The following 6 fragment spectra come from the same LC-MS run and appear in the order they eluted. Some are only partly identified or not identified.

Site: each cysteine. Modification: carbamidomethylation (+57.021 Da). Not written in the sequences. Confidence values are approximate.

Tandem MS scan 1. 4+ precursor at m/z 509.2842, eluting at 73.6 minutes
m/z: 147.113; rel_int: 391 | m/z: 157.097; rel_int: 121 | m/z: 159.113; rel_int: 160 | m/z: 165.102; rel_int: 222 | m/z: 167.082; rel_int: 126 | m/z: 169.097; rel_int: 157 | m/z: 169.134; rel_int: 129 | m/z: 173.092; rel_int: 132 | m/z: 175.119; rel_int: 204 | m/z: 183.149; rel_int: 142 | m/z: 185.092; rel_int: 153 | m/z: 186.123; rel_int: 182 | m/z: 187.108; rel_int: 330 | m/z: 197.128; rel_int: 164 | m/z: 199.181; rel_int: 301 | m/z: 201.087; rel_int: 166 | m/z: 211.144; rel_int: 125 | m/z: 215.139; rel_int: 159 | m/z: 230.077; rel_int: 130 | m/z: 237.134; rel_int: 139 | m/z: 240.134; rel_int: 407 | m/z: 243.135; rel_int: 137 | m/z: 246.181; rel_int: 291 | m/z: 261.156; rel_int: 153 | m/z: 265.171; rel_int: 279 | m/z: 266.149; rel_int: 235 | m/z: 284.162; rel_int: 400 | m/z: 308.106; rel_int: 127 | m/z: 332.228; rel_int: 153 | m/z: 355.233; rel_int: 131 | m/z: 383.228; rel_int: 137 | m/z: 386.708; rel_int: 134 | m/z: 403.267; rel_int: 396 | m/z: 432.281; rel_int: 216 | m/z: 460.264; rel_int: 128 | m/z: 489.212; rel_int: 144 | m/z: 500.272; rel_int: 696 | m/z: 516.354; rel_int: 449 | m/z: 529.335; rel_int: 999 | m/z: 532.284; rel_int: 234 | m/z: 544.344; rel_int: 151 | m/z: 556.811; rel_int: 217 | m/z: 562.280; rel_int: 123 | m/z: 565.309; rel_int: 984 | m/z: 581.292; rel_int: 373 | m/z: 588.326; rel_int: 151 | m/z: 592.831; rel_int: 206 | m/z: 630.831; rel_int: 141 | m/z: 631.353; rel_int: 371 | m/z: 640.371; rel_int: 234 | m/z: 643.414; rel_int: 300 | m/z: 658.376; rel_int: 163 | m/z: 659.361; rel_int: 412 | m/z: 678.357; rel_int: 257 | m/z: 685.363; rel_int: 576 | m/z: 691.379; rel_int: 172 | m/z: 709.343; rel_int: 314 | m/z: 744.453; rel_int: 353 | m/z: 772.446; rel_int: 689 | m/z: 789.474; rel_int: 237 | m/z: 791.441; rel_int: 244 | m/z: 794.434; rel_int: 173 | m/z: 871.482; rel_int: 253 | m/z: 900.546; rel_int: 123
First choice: GRVFAGAIKNDMLEPSVVK isolated at M+3 - near certain, 99%
Peak assignments:
  147.113 y1
  246.181 y2
  432.281 y4
  529.335 y5
  265.171 y5^2
  658.376 y6
  460.264 b4
  588.326 b6
  659.361 b7
  772.446 b8
  900.546 b9
  565.309 b11^2
  630.831 b12^2
  640.371 y6-18
  744.453 a8
  266.149 internal PSV-18
  284.162 internal PSV
  383.228 internal PSVV
  489.212 internal KNDM

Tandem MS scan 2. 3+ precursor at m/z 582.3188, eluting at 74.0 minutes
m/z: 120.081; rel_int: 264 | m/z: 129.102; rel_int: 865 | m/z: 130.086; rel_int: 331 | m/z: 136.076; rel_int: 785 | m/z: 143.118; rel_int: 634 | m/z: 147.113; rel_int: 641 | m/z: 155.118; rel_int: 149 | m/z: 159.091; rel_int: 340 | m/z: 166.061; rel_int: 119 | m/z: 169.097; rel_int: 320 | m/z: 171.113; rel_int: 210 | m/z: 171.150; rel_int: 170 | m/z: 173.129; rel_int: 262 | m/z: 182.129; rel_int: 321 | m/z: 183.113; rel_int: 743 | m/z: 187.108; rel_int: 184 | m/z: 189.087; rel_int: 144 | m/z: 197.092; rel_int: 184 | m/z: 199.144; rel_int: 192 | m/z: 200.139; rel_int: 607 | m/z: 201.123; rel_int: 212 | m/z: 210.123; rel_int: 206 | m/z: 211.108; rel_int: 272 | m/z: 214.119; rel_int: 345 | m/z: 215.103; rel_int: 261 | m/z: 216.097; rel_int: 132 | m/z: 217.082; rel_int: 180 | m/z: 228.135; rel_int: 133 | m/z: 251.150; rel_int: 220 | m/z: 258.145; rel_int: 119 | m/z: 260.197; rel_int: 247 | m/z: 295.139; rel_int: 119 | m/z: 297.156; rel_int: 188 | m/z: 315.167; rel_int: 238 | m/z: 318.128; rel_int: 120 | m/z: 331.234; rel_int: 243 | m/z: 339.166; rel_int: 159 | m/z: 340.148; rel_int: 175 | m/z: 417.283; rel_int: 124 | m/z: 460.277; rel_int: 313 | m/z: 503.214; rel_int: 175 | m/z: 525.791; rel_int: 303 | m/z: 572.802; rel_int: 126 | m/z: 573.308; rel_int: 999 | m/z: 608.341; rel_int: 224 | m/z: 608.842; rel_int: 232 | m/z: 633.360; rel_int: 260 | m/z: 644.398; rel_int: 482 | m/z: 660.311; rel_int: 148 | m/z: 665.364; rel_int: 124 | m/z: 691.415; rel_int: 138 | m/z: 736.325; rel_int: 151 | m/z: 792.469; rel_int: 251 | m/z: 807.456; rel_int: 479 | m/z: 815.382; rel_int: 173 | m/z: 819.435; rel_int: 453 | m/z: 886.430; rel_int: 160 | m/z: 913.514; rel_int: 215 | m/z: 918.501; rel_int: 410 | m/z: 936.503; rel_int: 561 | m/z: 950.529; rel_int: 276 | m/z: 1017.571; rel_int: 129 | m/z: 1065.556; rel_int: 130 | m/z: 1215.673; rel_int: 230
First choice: VNTVNPTVVWTDAAKK isolated at M+2 - near certain, 98%
Peak assignments:
  147.113 y1
  417.283 y4
  633.360 y6
  819.435 y7
  918.501 y8
  1017.571 y9
  1215.673 y11
  608.341 y11^2
  665.364 y12^2
  214.119 b2
  315.167 b3
  129.102 y1-18
  130.086 y1-17
  258.145 y5-17^2
  197.092 b2-17
  297.156 b3-18
  159.091 imm. W
  608.842 y11^2 13C

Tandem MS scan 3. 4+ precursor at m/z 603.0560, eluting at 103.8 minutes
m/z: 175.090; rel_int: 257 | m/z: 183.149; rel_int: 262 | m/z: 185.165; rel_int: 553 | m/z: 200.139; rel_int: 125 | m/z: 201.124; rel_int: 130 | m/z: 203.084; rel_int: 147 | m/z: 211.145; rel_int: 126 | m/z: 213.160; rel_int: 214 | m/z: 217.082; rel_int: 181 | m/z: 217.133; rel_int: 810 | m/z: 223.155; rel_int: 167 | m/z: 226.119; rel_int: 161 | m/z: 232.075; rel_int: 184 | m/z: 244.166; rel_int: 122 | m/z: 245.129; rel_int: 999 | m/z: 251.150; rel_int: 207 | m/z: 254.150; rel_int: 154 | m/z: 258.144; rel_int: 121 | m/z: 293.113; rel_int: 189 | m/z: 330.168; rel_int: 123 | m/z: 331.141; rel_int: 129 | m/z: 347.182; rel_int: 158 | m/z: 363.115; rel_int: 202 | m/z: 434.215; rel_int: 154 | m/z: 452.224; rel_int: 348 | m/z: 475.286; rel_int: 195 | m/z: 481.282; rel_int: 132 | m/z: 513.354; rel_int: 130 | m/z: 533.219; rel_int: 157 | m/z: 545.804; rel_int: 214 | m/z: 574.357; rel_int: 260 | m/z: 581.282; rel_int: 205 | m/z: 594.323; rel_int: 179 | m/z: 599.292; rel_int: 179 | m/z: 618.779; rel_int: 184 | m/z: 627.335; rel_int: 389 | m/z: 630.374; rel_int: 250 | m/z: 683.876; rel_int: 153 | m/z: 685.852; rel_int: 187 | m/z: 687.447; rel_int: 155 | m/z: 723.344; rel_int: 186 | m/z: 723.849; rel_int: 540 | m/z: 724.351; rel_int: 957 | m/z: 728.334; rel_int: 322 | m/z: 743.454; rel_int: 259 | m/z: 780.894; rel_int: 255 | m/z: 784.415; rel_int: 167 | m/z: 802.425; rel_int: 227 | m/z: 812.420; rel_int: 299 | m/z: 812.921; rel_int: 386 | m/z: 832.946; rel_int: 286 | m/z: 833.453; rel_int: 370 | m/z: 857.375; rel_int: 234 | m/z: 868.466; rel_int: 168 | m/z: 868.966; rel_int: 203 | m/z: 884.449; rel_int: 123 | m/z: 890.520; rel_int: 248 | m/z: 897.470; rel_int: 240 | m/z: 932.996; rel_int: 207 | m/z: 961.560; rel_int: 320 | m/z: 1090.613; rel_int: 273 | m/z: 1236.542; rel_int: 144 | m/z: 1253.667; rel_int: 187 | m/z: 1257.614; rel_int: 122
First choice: HINSFEEANLYEAFLNNVRK isolated at M+1 - near certain, 98%
Peak assignments:
  630.374 y5
  743.454 y6
  890.520 y7
  961.560 y8
  481.282 y8^2
  1090.613 y9
  545.804 y9^2
  1253.667 y10
  627.335 y10^2
  683.876 y11^2
  251.150 b2
  452.224 b4
  599.292 b5
  728.334 b6
  857.375 b7
  347.182 b3-18
  434.215 b4-18
  581.282 b5-18
  223.155 a2

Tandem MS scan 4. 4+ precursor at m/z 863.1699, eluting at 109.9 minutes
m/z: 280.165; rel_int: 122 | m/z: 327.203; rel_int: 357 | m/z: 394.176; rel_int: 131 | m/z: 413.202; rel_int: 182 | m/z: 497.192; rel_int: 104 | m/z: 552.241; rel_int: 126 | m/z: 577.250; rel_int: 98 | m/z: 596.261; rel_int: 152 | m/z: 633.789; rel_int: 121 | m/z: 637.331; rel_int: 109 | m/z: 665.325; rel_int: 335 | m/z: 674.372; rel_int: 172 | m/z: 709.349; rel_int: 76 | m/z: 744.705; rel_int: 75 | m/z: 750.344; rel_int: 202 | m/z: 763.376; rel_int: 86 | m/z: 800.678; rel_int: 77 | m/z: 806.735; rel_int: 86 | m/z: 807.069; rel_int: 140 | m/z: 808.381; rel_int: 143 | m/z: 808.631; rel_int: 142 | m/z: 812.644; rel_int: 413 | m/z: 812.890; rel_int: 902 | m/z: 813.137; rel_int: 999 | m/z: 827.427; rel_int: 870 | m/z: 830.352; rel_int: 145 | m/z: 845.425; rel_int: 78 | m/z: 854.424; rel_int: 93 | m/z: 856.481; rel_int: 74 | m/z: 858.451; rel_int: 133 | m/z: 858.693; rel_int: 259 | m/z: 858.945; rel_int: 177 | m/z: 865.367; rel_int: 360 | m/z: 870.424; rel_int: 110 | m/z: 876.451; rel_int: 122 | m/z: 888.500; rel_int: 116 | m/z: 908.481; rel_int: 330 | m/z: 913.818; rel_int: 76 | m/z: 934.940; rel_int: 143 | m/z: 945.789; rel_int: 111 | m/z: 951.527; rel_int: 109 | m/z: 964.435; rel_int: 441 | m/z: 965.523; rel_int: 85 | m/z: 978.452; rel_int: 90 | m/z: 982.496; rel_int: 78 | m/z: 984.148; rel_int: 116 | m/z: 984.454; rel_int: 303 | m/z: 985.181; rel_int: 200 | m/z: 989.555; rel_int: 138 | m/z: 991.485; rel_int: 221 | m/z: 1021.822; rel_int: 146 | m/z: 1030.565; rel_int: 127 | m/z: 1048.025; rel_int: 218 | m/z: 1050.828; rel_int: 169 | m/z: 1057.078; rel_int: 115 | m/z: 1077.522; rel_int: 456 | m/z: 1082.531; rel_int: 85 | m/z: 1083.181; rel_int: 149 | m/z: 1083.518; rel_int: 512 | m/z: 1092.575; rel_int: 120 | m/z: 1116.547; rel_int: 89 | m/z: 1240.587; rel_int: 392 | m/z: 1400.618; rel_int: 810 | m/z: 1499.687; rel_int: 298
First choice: SLPSLDSSQDWHLLESSEENGFTTLSFHRK isolated at M+2 - very likely, 90%
Peak assignments:
  674.372 y5
  888.500 y7
  989.555 y8
  870.424 y15^2
  934.940 y16^2
  991.485 y17^2
  1048.025 y18^2
  1116.547 y19^2
  744.705 y19^3
  806.735 y20^3
  945.789 y24^3
  1021.822 y26^3
  1050.828 y27^3
  1083.181 y28^3
  280.165 b3-18
  807.069 y20^3 13C
  1083.518 y28^3 13C

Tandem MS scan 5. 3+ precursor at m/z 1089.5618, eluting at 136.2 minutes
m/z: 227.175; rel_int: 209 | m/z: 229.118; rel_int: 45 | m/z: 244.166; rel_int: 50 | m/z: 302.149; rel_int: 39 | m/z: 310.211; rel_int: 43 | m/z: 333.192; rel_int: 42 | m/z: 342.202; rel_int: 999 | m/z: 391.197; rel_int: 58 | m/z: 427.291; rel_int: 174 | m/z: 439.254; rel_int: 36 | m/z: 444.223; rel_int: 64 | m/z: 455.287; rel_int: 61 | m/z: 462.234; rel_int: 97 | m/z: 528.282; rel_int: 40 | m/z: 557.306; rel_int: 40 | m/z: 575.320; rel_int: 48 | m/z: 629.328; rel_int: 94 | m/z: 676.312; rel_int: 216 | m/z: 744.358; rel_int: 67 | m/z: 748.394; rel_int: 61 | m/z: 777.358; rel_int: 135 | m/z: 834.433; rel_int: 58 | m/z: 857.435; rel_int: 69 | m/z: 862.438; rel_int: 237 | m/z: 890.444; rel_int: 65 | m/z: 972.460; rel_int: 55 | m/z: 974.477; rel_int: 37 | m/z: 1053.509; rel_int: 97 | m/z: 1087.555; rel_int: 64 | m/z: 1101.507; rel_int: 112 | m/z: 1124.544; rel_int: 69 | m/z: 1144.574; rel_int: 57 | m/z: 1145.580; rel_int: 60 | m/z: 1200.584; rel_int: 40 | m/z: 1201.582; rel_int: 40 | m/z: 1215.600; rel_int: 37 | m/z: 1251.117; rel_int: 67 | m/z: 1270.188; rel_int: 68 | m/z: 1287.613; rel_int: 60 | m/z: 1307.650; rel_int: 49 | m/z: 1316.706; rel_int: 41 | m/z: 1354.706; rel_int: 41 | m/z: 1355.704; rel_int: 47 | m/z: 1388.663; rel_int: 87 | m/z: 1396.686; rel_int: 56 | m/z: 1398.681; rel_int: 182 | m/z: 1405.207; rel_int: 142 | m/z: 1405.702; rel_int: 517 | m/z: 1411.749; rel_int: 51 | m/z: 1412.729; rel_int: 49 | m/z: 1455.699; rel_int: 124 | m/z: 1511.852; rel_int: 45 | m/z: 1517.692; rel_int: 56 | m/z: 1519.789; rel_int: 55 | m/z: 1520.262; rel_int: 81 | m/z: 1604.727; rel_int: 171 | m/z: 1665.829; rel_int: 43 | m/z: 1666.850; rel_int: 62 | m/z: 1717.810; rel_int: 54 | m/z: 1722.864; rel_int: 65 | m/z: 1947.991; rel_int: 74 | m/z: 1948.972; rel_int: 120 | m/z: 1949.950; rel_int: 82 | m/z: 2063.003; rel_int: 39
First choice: ILDIPVLATEHN(deam)PQGPLGPTVEDIDTSFFK isolated at M+2 - toss-up, 50%; or ILDIPVLATEHNPQ(deam)GPLGPTVEDIDTSFFK isolated at M+2 - toss-up, 40%
Peak assignments (first sequence):
  528.282 y4
  629.328 y5
  744.358 y6
  857.435 y7
  972.460 y8
  1101.507 y9
  1200.584 y10
  1398.681 y12
  1455.699 y13
  1665.829 y15
  1722.864 y16
  1947.991 y18
  974.477 y18^2
  2063.003 y19
  1215.600 y22^2
  1251.117 y23^2
  1307.650 y24^2
  1405.702 y26^2
  227.175 b2
  342.202 b3
  455.287 b4
  1412.729 b27^2
  1396.686 y26-18^2
  427.291 a4
  229.118 internal LD
  310.211 internal IPV
  439.254 internal LDIP
  1201.582 y10 13C

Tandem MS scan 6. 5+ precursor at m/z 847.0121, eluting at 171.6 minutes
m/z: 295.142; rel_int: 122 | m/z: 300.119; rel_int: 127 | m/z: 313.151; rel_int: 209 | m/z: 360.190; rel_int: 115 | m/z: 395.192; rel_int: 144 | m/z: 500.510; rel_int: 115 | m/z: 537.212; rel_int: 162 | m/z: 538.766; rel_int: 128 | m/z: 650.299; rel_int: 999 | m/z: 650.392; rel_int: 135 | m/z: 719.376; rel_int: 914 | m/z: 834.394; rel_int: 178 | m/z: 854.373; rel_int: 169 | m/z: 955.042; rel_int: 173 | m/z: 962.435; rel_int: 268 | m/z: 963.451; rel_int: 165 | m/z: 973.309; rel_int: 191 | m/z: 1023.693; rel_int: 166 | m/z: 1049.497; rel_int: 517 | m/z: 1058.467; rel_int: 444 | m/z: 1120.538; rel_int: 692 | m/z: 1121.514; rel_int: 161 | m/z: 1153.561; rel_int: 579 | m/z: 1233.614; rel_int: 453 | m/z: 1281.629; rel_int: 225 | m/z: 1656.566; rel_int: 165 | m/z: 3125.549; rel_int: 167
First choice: VCNYLPSQIASECNAIVSEYGSTVLQIIANTDPTTLCK isolated at M+1 - toss-up, 50%
Peak assignments:
  719.376 y6
  360.190 y6^2
  1049.497 y9
  1120.538 y10
  537.212 b4
  650.299 b5
  834.394 b7
  962.435 b8
  1233.614 b11
  295.142 internal PSQ-18
  313.151 internal PSQ

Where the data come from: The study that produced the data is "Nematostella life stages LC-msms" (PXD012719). Sample source (organism): Nematostella vectensis. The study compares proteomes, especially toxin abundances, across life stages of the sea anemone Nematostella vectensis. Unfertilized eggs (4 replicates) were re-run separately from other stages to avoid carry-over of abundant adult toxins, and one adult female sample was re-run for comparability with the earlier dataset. The protein sample was treated with trypsin for digestion. The instrument was Q Exactive, and the fragmentation method was HCD.